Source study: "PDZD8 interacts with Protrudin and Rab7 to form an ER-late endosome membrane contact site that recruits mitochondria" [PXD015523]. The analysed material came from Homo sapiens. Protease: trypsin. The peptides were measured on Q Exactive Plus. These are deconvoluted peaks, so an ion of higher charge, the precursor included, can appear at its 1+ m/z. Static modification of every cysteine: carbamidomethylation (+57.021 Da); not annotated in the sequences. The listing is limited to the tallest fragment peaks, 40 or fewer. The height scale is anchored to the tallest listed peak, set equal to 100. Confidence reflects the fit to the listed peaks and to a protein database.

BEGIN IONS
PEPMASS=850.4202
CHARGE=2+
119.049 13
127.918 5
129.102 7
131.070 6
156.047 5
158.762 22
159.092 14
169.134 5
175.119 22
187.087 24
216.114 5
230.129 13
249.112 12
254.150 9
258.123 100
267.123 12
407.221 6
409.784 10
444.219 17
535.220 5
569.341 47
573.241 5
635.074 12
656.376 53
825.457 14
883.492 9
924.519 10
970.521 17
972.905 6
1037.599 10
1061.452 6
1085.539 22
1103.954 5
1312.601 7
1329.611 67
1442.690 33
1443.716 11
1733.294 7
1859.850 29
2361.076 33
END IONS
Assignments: immonium W (159.092), y(1) (175.119), a(2) (230.129), b(2) (258.123), y(5) (569.341), y(6) (656.376), y(8) (883.492), y(9) (970.521), y(10) (1085.539), y(12)-NH3 (1312.601), y(12) (1329.611), y(13) (1442.690)
Possible sequences:
* AWLDEDSNLSPSPLR, very high, 99%
Modifications: none | Elemental formula: C74H114N20O26 | Theoretical neutral mass: 1698.8213 Da | Mass error: +2.7 ppm | Bond coverage: 8 of 14 | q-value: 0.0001 | Protein's organism: Homo sapiens